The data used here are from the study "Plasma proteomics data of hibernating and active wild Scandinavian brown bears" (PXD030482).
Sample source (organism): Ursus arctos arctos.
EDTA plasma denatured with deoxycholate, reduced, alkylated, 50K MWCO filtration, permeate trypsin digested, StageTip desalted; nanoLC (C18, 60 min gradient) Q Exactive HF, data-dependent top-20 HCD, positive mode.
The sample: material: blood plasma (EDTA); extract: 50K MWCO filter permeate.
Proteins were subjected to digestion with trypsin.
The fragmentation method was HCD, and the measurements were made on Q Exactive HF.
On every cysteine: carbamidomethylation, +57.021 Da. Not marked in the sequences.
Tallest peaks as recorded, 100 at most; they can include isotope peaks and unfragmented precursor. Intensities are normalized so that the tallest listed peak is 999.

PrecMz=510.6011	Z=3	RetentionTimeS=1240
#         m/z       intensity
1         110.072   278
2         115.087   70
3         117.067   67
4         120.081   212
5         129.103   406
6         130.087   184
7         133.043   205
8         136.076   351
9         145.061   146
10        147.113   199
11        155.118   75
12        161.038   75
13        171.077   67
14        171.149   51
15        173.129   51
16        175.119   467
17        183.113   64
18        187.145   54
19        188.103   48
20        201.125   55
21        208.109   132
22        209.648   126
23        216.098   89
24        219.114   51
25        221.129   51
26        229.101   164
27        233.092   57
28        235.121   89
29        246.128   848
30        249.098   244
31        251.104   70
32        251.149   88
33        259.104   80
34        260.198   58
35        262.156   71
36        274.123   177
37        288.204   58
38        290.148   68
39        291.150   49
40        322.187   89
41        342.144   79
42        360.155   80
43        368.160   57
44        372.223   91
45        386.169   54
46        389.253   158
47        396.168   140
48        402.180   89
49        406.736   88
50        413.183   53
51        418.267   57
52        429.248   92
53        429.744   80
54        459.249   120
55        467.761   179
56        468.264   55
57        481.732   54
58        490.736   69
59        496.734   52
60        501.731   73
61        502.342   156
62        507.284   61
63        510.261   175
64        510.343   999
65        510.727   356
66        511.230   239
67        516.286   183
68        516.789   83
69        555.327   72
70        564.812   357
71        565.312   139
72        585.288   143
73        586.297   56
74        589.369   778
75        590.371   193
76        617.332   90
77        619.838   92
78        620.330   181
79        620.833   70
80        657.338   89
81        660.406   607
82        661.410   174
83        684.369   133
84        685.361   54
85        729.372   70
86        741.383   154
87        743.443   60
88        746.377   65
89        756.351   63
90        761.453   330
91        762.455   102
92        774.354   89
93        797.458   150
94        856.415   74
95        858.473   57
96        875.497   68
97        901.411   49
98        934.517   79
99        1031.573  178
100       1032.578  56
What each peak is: 110.072 -> imm H, 129.103 -> y1-H2O, 130.087 -> y1-NH3, 133.043 -> a1, 147.113 -> y1, 201.125 -> y4-NH3++, 246.128 -> a2, 260.198 -> y2, 274.123 -> b2, 402.180 -> b3, 418.267 -> y4, 459.249 -> y8-NH3++, 467.761 -> y8++, 468.264 -> y8++ iso1, 507.284 -> y9-H2O++, 516.286 -> y9++, 516.789 -> y9++ iso1, 555.327 -> y5, 564.812 -> y10++, 565.312 -> y10++ iso1, 585.288 -> b10++, 619.838 -> y11-H2O++, 620.330 -> y11-NH3++, 620.833 -> y11-NH3++ iso1, 684.369 -> y6, 797.458 -> y7, 934.517 -> y8, 1031.573 -> y9, 1032.578 -> y9 iso1
Call: CLQPPHIEHGTIK
Certainty: confident, 99%
Competing matches: none close
Mods: only the fixed ones | Formula: C67H108N20O19S | Calculated monoisotopic mass: 1528.7820 Da | Error: -0.4 ppm | Matched intensity: 33% | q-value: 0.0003 | Source protein: Complement factor H (CFH, A0A452TER0) | Location: 861-873 | Measured neutral mass: 1528.781 Da | Order taken from the database: C1-L2